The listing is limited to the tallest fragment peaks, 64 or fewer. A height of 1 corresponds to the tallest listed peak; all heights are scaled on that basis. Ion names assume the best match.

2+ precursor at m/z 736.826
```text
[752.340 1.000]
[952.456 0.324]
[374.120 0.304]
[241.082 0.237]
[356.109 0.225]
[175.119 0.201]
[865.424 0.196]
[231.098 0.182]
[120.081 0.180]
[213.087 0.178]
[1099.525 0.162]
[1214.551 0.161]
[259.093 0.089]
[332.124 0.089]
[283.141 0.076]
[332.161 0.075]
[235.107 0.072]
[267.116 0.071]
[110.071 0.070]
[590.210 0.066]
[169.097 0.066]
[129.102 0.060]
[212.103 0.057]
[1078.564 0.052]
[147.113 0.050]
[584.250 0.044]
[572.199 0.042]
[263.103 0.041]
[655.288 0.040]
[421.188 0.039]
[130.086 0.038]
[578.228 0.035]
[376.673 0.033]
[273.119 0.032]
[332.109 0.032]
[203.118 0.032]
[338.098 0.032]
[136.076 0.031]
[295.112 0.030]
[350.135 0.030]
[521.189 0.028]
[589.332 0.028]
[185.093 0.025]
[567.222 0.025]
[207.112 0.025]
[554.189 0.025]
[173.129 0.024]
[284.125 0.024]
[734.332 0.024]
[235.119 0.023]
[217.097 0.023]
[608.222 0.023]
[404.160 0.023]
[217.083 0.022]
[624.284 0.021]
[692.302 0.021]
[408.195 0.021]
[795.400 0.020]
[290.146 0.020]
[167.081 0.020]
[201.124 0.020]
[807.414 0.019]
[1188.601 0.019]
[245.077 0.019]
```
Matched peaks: 175.119 is y1, 290.146 is y2, 421.188 is y3, 584.250 is y4, 655.288 is y5, 752.340 is y6, 376.673 is y6++, 865.424 is y7, 952.456 is y8, 1099.525 is y9, 1214.551 is y10, 259.093 is b2, 374.120 is b3, 521.189 is b4, 608.222 is b5, 273.119 is y2-NH3, 404.160 is y3-NH3, 567.222 is y4-NH3, 734.332 is y6-H2O, 241.082 is b2-H2O, 356.109 is b3-H2O, 590.210 is b5-H2O, 231.098 is a2, 169.097 is int PA, 173.129 is int SL-CO, 201.124 is int SL, 207.112 is int FS-CO, 217.083 is int ED-CO, 217.097 is int FS-H2O, 235.107 is int FS, 245.077 is int ED, 263.103 is int DF, 267.116 is int YM-CO, 295.112 is int YM, 332.124 is int DFS-H2O, 332.161 is int PAY, 350.135 is int DFS, 578.228 is int PAYMD, 120.081 is imm F, 136.076 is imm Y
Proposed sequence: (ac)-SEDFSLPAYMDR
How sure: 0.99
Mods: acetylation on the N-terminus
Monoisotopic mass: 1471.6289 Da
From protein: Cytochrome c oxidase subunit 4 isoform 1, mitochondrial (COX4I1, P13073)
Order taken from the database: S1-E2

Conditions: The sample was taken from Homo sapiens. Recorded for this sample: clinical group: histologically normal; time: adult; material: heart; extract: SDS-PAGE gel protein fractionation; method: gel fractionation, LTQ Orbitrap Elite; fraction: 20. enzyme=trypsin. Fragmentation | HCD.